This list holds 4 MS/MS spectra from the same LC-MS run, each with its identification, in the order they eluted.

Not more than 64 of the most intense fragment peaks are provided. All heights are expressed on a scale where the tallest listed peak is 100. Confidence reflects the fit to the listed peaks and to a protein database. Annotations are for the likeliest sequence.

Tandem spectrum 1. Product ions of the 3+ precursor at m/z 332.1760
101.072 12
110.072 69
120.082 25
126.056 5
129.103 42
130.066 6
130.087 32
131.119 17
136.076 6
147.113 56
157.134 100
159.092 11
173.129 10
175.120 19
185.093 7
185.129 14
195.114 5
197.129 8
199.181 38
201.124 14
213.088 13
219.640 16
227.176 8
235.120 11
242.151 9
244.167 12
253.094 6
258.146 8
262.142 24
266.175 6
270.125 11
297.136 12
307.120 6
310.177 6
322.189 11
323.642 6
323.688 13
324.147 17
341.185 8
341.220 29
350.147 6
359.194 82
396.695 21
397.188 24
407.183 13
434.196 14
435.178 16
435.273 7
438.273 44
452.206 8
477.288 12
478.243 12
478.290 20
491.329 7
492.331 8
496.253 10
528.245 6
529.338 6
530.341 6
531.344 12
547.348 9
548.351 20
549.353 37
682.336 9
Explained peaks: y1 +K = 147.113; y2 +D = 262.142; y3 +P = 359.194; y4 +H = 496.253; y5 +W = 682.336; b2 +AL = 185.129; y1-18 = 129.103; y1-17 = 130.087; y3-18 = 341.185; y4-18 = 478.243; y6-18^2+ = 396.695; y6-17^2+ = 397.188; a2 = 157.134; int. PD-28 = 185.093; int. PD = 213.088; int. HP = 235.120; int. LQ = 242.151; int. WH = 324.147; int. HPD = 350.147; int. QWH = 452.206; imm(Q) = 101.072; imm(H) = 110.072; imm(W) = 159.092
Proposed sequence: ALQWHPDK [99%]
Chemical formula: C46H67N13O12
Precursor error: +3.0 ppm
Backbone bonds with an ion: 6 of 7
Neutral mass: 993.506 Da

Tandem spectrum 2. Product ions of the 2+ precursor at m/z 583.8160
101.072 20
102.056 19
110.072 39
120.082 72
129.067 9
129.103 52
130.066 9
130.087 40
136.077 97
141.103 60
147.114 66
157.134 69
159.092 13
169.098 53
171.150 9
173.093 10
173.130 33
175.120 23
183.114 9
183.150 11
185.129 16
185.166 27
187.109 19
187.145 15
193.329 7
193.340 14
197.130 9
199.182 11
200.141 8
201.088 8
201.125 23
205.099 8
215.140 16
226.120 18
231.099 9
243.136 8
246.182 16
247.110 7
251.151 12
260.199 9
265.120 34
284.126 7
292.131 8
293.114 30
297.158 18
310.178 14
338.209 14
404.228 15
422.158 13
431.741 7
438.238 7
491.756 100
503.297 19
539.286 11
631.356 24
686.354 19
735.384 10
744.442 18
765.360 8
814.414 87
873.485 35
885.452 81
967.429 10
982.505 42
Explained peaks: y1 +K = 147.114; y2 +Y = 310.178; y3 +Q = 438.238; y4 +T = 539.286; y5 +F = 686.354; y7 +GA = 814.414; y8 +A = 885.452; y9 +P = 982.505; y9^2+ = 491.756; b2 +AI = 185.129; y1-18 = 129.103; y1-17 = 130.087; a2 = 157.134; int. AG = 129.067; int. PA-28 = 141.103; int. PA = 169.098; int. PAG = 226.120; int. QY = 292.131; int. PAGA = 297.158; imm(Q) = 101.072; imm(F) = 120.082; imm(Y) = 136.077
Proposed sequence: AIPAGAFTQYK [99%]
Chemical formula: C55H83N13O15
Precursor error: +3.7 ppm
Backbone bonds with an ion: 8 of 10
Neutral mass: 1165.617 Da

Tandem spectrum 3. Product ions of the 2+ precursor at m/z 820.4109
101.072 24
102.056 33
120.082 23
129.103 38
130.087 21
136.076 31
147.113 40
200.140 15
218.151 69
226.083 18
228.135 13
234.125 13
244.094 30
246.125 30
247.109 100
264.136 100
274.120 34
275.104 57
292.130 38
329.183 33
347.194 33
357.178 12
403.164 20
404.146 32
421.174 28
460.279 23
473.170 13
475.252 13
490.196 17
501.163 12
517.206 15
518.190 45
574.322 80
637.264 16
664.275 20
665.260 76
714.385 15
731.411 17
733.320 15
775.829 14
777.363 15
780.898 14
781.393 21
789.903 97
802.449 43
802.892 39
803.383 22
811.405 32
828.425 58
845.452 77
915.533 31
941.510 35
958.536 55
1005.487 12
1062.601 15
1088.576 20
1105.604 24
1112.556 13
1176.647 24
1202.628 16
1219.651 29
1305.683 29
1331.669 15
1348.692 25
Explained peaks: y1 +K = 147.113; y2 +A = 218.151; y3 +E = 347.194; y4 +L = 460.279; y5 +N = 574.322; y6 +R(+0.98) = 731.411; y7 +N = 845.452; y8 +I = 958.536; y9 +F = 1105.604; y10 +N = 1219.651; y11 +E = 1348.692; b2 +QY = 292.130; b3 +E = 421.174; y1-18 = 129.103; y1-17 = 130.087; y2-18 = 200.140; y3-18 = 329.183; y6-17 = 714.385; y7-17 = 828.425; y8-17 = 941.510; y9-17 = 1088.576; y10-17 = 1202.628; y11-17 = 1331.669; b2-18 = 274.120; b2-17 = 275.104; b3-18 = 403.164; b3-17 = 404.146; b4-18 = 517.206; b4-17 = 518.190; b5-18 = 664.275; b5-17 = 665.260; b6-18 = 777.363; a1 = 101.072; a2 = 264.136; prec-18^2+ = 811.405; int. EN-18 = 226.083; int. IN = 228.135; int. EN = 244.094; int. NLE = 357.178; imm(E) = 102.056; imm(F) = 120.082; imm(Y) = 136.076
Proposed sequence: QYENFINR(+0.98)NLEAK [95%] / QYENFINRN(+0.98)LEAK [5%]
Chemical formula: C72H110N20O24
Precursor error: +4.3 ppm
Backbone bonds with an ion: 11 of 12
Neutral mass: 1638.807 Da

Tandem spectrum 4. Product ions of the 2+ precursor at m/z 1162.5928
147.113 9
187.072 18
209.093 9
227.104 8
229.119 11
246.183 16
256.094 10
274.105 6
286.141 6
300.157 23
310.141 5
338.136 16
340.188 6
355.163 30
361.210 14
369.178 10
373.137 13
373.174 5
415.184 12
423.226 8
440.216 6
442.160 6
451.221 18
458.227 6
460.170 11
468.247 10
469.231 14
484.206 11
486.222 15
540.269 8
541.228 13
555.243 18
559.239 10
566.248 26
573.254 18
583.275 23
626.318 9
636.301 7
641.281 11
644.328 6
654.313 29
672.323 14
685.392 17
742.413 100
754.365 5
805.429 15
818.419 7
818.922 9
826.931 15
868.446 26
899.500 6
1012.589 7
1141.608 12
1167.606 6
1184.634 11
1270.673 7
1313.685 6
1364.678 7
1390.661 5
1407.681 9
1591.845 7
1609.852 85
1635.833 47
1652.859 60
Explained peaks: y1 +K = 147.113; y2 +V = 246.183; y3 +D = 361.210; y6 +PQV = 685.392; y7 +G = 742.413; y8 +R(+0.98) = 899.500; y9 +L = 1012.589; y11 +GD = 1184.634; y12 +E = 1313.685; y15 +PEL = 1652.859; y15^2+ = 826.931; b2 +GE = 187.072; b3 +I = 300.157; b4 +D = 415.184; b5 +A = 486.222; b6 +S = 573.254; b7 +V = 672.323; y11-17 = 1167.606; y15-17 = 1635.833; y15-17^2+ = 818.419; b6-18 = 555.243; b7-18 = 654.313; b14-18 = 1407.681; a5 = 458.227; a7 = 644.328; int. PE-18 = 209.093; int. PE = 227.104; int. ID = 229.119; int. DAS-18 = 256.094; int. DAS = 274.105; int. GDL = 286.141; int. PEL = 340.188; int. DASV = 373.174; int. PQVD = 440.216; int. PELE = 469.231; int. PELEGD = 641.281; y15-17^2+ M+1 = 818.922
Proposed sequence: GEIDASVPELEGDLR(+0.98)GPQVDVK [95%] / GEIDASVPELEGDLRGPQ(+0.98)VDVK [5%]
Chemical formula: C99H162N26O38
Precursor error: +7.2 ppm
Backbone bonds with an ion: 15 of 21
Neutral mass: 2323.171 Da

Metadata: In terms of species, the sample is from Homo sapiens. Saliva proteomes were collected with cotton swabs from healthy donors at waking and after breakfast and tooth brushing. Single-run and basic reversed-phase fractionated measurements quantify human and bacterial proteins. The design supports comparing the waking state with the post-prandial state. Recorded for this sample: material: saliva; clinical group: healthy. Protease for the digest: trypsin. Ion dissociation was performed by HCD.